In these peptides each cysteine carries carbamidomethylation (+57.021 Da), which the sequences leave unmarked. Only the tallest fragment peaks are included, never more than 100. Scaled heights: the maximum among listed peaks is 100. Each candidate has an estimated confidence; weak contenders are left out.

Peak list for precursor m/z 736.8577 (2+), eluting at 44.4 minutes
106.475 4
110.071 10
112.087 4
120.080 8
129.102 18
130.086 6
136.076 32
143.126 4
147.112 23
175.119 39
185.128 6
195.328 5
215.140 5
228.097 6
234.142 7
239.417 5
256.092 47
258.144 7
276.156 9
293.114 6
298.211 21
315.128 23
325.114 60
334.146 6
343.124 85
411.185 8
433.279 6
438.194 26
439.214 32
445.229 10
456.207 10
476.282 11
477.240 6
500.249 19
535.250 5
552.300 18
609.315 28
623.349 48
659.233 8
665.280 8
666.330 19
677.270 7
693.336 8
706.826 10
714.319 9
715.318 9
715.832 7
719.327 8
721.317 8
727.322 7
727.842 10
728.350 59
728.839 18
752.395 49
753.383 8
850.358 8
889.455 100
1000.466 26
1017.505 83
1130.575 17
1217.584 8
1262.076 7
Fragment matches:
| m/z | ion |
|---|---|
| 175.119 | y1 |
| 476.282 | y4 |
| 623.349 | y5 |
| 752.395 | y6 |
| 889.455 | y7 |
| 445.229 | y7(2+) |
| 1017.505 | y8 |
| 609.315 | y10(2+) |
| 666.330 | y11(2+) |
| 256.092 | b2 |
| 343.124 | b3 |
| 456.207 | b4 |
| 721.317 | b6 |
| 850.358 | b7 |
| 500.249 | y8-H2O(2+) |
| 325.114 | b3-H2O |
| 438.194 | b4-H2O |
| 228.097 | a2 |
| 315.128 | a3 |
| 728.350 | precursor-NH3(2+) |
| 215.140 | internal-LT |
| 110.071 | imm(H) |
| 112.087 | imm(R-NH3) |
| 120.080 | imm(F) |
Candidates, best first: {"[+26.0157]-DNSIQHEFSLTR": "strong"}
Theoretical neutral mass: 1471.7056 Da; Mass error: -3.2 ppm; Bonds covered: 9 of 11; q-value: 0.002; Organism: Mus musculus; Residues the ladder does not order: S9-T11

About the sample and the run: Sampled organism(s): Mus musculus. The sample: medium: heavy lysine (13C6-lysine) diet. The proteins were cleaved with trypsin. Mass spectrometer: Q Exactive. Fragmentation method: HCD.